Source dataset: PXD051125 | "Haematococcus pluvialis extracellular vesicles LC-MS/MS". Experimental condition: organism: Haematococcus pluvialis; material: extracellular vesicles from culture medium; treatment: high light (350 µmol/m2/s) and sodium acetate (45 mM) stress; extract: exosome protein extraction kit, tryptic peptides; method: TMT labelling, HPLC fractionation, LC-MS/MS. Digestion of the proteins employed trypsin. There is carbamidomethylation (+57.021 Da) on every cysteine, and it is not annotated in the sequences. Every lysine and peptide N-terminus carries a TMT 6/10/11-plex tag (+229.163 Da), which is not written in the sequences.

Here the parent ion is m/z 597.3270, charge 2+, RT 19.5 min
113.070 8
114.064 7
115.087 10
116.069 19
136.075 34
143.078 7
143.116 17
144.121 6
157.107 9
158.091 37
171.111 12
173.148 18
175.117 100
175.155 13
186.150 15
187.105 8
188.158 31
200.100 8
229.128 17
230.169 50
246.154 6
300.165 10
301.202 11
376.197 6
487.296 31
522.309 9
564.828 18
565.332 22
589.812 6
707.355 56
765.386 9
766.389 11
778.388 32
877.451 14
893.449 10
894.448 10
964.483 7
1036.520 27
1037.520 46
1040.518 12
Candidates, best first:
1. AQYDAVAAR (prob. 99%)
PTMs: only the fixed ones
Theoretical neutral mass: 1192.6403 Da
Precursor mass error: -0.7 ppm
Share of listed intensity explained: 60%
Bonds covered: 7 of 8
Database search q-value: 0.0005
Ion assignments: 136.075: Y immonium, 143.116: internal AV-CO, 157.107: y(1)-H2O, 158.091: y(1)-NH3, 171.111: internal AV, 175.117: y(1), 229.128: y(2)-NH3, 230.169: tag ion, 246.154: y(2), 300.165: y(3)-NH3, 301.202: b(1), 487.296: y(5), 707.355: b(4), 765.386: y(7), 778.388: b(5), 877.451: b(6), 893.449: y(8), 894.448: y(8) iso1